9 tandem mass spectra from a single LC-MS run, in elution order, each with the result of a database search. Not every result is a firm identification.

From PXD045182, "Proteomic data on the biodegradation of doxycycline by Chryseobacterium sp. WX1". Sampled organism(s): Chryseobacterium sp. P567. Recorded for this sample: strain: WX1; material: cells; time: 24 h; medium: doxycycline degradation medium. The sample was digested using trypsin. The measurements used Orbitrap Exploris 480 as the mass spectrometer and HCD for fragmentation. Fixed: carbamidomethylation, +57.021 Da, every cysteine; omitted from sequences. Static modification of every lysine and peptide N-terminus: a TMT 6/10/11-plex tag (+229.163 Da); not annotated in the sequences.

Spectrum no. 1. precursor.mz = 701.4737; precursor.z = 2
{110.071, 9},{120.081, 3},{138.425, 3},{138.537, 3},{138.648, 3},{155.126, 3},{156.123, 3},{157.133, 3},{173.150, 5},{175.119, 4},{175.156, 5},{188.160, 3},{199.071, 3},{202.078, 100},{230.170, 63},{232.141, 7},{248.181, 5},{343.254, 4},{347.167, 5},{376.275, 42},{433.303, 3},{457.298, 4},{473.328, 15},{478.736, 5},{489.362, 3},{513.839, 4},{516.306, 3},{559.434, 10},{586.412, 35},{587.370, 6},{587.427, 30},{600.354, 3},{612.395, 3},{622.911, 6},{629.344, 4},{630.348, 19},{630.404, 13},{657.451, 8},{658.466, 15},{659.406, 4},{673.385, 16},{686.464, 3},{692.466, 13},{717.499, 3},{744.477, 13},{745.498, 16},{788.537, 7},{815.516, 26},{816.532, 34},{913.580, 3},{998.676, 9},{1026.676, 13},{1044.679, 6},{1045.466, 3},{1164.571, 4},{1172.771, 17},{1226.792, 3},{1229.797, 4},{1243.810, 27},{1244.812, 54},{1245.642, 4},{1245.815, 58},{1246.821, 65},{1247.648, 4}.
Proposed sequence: KASAPIK
Chance of being right: 0.90
Alternatives: none
Matched peaks:
230.170,tag ion
376.275,y1
586.412,y3
816.532,b4
587.427,b1
815.516,y6
745.498,b3
658.466,b2
692.466,prec-18^2
1026.676,b6
744.477,y5
559.434,a1
998.676,a6
657.451,y4
788.537,a4
457.298,b5^2
513.839,b6^2
717.499,a3
913.580,b5
489.362,y2

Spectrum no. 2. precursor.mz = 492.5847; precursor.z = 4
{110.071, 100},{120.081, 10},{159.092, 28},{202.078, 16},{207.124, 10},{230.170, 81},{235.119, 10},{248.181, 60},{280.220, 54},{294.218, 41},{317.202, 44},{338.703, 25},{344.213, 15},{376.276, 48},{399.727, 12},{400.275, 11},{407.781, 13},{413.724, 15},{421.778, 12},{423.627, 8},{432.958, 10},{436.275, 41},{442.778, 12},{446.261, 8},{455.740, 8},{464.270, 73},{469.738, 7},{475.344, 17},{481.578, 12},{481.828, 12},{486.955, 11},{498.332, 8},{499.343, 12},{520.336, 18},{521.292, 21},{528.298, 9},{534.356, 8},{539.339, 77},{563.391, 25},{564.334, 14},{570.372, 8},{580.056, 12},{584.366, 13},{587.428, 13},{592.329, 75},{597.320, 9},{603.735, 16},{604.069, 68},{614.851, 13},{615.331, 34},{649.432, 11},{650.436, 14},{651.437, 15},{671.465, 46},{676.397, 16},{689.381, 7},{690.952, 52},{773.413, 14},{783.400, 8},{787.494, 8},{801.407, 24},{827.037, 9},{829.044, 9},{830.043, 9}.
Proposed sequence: unknown

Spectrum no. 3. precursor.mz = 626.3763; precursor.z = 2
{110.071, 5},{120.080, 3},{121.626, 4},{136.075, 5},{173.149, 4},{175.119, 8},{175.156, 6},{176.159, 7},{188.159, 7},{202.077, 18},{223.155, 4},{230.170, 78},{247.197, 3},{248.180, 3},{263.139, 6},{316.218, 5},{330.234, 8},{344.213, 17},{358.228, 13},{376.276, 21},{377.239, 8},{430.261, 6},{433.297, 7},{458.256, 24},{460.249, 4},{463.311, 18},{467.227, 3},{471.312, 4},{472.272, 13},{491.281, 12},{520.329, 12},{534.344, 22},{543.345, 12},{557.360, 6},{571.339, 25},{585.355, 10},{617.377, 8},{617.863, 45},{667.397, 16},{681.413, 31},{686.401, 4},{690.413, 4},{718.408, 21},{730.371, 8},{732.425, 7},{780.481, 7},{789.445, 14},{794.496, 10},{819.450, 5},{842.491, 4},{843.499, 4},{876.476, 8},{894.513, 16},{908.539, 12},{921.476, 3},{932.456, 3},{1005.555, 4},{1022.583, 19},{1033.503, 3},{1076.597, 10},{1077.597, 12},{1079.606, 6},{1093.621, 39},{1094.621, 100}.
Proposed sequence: NNLFASK
Chance of being right: 0.85
Alternatives: none
Matched peaks:
230.170,tag ion
617.863,prec-17^2
681.413,y4
571.339,b3
458.256,b2
534.344,y3
718.408,b4
376.276,y1
463.311,y2
344.213,b1
789.445,b5
543.345,a3
908.539,y6
794.496,y5
876.476,b6
430.261,a2
316.218,a1
690.413,a4
120.080,F immonium

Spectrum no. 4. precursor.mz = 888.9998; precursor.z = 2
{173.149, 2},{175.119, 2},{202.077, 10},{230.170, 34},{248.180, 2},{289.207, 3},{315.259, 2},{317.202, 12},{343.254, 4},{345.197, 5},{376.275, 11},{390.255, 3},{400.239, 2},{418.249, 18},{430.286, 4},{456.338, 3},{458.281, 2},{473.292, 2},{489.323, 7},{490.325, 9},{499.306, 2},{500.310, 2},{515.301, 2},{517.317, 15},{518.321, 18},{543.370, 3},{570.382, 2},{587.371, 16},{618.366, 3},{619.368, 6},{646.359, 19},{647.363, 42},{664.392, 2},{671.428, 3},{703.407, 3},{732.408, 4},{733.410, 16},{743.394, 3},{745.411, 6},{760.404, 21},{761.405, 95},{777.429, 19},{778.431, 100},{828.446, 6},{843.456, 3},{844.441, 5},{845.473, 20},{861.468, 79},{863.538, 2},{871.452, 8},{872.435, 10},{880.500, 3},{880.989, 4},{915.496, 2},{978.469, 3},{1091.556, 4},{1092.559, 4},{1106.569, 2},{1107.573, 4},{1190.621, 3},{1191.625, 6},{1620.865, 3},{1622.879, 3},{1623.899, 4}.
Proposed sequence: DLGYENGLVPNK
Chance of being right: 0.85
Alternatives: none
Matched peaks:
230.170,tag ion
587.371,y3
317.202,a1
376.275,y1
345.197,b1
1092.559,b8 M+1
430.286,a2
1091.556,b8
1190.621,b9
978.469,b7
515.301,b3
473.292,y2-17
458.281,b2

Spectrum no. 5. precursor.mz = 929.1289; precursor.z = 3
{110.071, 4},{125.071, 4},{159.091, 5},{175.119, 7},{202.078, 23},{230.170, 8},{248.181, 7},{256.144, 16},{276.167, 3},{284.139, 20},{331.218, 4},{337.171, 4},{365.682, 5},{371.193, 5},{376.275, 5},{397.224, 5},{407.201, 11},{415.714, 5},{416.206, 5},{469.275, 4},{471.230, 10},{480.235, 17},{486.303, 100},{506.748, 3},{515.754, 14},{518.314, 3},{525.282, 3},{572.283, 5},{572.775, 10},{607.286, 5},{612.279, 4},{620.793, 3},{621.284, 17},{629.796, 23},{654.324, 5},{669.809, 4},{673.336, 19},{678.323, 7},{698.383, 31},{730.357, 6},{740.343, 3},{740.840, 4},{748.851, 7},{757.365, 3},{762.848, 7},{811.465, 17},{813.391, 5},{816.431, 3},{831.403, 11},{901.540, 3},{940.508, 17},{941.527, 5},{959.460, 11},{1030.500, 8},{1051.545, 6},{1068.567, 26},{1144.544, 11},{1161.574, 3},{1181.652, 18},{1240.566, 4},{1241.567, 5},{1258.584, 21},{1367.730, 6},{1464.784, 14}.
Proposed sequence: no confident match

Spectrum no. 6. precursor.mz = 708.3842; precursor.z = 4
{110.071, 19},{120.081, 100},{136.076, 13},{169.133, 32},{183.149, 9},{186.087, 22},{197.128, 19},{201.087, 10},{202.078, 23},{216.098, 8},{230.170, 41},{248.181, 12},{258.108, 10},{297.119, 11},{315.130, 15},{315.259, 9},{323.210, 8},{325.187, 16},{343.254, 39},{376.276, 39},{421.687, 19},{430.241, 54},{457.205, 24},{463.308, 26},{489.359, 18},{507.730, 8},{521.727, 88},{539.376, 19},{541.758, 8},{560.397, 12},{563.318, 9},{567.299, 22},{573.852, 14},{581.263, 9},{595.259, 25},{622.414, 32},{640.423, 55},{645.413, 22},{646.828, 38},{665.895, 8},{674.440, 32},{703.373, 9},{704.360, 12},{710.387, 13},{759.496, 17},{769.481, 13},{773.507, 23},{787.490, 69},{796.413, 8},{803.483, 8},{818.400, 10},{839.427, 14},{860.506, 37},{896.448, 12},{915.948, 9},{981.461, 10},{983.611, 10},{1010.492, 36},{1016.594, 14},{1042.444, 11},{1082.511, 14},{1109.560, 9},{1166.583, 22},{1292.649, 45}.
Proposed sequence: LPVTFPVQEGQLPLTYNHHPTGR
Chance of being right: 0.99
Alternatives: none
Matched peaks:
120.081,F immonium
787.490,b5
640.423,b4
430.241,y4
1292.649,y11
230.170,tag ion
343.254,b1
646.828,y11^2
622.414,b4-18
169.133,internal PV-28
567.299,y5
186.087,internal GQ
110.071,H immonium
197.128,internal PV
539.376,b3
759.496,a5
325.187,internal PVQ
315.130,internal QEG
1082.511,y9
136.076,Y immonium
769.481,b5-18
704.360,y6
297.119,internal QEG-18
981.461,y8
983.611,b7
818.400,y7
258.108,internal QE
703.373,y12^2
315.259,a1
915.948,y16-17^2
541.758,y9^2

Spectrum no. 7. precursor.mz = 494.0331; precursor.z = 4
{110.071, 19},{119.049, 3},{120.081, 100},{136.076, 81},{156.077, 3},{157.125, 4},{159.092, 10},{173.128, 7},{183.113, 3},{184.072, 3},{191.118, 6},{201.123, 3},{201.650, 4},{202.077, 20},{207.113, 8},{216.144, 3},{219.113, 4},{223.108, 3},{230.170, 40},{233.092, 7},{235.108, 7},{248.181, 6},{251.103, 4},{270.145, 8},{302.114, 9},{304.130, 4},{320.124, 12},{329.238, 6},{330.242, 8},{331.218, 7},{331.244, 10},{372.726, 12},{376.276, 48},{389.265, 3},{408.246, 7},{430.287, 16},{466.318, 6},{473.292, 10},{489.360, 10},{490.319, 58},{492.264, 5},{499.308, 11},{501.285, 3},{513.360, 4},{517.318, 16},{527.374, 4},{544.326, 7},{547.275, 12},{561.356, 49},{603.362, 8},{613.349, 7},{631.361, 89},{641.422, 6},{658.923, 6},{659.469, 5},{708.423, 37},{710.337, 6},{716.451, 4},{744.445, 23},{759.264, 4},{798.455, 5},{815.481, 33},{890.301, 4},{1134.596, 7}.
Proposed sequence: TVSNLAYSSIFANK
Chance of being right: 0.99
Alternatives: none
Matched peaks:
120.081,F immonium
631.361,b4
136.076,Y immonium
490.319,y2
561.356,y3
376.276,y1
230.170,tag ion
708.423,y4
815.481,b6
744.445,b5
430.287,b2
517.318,b3
499.308,b3-18
473.292,y2-17
207.113,internal AY-28
603.362,a4
233.092,internal YS-18
613.349,b4-18
331.218,b1
235.108,internal AY
173.128,internal SI-28
1134.596,b9-18
544.326,y3-17
191.118,internal FA-28
798.455,b6-17
251.103,internal YS
219.113,internal FA
716.451,a5
201.123,internal SI
183.113,internal SI-18
223.108,internal YS-28

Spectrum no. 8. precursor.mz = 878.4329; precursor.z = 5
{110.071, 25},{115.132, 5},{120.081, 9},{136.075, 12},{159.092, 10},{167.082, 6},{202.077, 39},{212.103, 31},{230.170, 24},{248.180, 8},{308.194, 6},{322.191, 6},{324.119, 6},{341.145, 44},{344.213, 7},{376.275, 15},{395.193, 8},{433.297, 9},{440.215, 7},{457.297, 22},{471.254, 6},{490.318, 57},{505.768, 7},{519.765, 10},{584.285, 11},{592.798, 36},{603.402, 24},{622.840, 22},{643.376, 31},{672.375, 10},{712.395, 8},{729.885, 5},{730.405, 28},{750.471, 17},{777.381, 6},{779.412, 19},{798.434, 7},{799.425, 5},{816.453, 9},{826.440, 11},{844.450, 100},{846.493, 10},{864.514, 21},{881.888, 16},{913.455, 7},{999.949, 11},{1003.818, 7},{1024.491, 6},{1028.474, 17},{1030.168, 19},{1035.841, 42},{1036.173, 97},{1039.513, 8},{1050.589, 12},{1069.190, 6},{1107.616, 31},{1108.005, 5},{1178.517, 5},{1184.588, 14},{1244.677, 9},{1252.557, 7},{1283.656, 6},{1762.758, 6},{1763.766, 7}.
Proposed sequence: NLWSNPNEVPGNGKDDDGNGYIDDVHGWNFIGGK
Chance of being right: 0.99
Alternatives: none
Matched peaks:
844.450,b5
1036.173,y25^3 M+1
490.318,y3
341.145,internal PNE
1035.841,y25^3
643.376,b3
212.103,internal NP
1107.616,y8
730.405,b4
110.071,H immonium
603.402,y4
230.170,tag ion
457.297,b2
622.840,y9^2
864.514,y6
750.471,y5
376.275,y1
1184.588,b8
136.075,Y immonium
1050.589,y7
826.440,b5-18
159.092,W immonium
672.375,y10^2
1244.677,y9
120.081,F immonium
433.297,y2
816.453,a5
1039.513,y17^2
712.395,b4-18
344.213,b1
798.434,internal PGNGKD
440.215,internal PNEV
1283.656,b9
729.885,y11^2

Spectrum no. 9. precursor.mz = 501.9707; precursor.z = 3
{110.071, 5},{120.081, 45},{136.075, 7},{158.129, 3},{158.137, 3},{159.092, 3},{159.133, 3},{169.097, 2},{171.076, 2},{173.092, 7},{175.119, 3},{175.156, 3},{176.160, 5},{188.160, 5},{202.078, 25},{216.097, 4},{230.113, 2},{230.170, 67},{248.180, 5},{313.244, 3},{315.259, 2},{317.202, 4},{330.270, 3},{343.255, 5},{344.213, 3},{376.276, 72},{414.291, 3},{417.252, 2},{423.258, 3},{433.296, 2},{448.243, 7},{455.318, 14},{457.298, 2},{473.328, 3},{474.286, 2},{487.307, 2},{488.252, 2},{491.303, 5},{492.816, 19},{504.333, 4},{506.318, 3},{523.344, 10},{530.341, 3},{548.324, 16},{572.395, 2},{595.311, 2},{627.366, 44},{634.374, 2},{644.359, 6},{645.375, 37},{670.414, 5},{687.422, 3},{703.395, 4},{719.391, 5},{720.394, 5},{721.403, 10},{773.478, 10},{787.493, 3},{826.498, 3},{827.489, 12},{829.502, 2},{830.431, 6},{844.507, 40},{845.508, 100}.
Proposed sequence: no peptide assigned